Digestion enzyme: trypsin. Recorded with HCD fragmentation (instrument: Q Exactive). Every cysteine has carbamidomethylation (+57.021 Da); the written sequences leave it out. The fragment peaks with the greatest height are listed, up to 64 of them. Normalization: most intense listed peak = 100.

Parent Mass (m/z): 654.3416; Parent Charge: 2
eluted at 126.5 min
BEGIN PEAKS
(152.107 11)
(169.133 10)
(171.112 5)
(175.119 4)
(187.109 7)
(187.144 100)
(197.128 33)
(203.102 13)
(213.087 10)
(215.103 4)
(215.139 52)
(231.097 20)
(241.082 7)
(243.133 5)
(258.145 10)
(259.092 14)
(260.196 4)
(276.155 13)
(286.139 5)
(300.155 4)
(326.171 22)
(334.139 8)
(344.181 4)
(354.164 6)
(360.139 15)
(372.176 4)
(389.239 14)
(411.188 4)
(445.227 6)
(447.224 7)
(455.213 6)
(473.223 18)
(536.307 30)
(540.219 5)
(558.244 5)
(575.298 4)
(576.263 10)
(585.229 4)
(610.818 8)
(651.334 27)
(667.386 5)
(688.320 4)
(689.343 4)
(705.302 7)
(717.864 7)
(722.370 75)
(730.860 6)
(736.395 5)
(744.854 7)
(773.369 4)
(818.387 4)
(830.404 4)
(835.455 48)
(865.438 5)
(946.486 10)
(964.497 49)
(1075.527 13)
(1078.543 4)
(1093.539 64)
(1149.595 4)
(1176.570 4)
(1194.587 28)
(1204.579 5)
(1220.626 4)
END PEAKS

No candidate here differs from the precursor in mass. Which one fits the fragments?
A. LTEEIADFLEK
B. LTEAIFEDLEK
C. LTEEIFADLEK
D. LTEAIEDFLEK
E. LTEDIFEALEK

A: LTEEIADFLEK.

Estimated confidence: 0.99
Identified fragments: 187.144: a2; 722.370: y6; 1093.539: y9; 215.139: b2; 964.497: y8; 835.455: y7; 197.128: b2-H2O; 536.307: y4; 1194.587: y10; 651.334: y5; 326.171: y5++; 231.097: int TE; 473.223: b4; 360.139: int TEE; 259.092: int EE; 389.239: y3; 203.102: int TE-CO; 1075.527: y9-H2O; 276.155: y2; 213.087: int TE-H2O; 946.486: y8-H2O; 258.145: y2-H2O; 334.139: int ADF; 447.224: int IADF; 241.082: int EE-H2O; 354.164: int EEI-H2O; 445.227: a4; 455.213: b4-H2O; 243.133: int EI; 300.155: int IAD; 344.181: b3; 1176.570: y10-H2O; 372.176: int EEI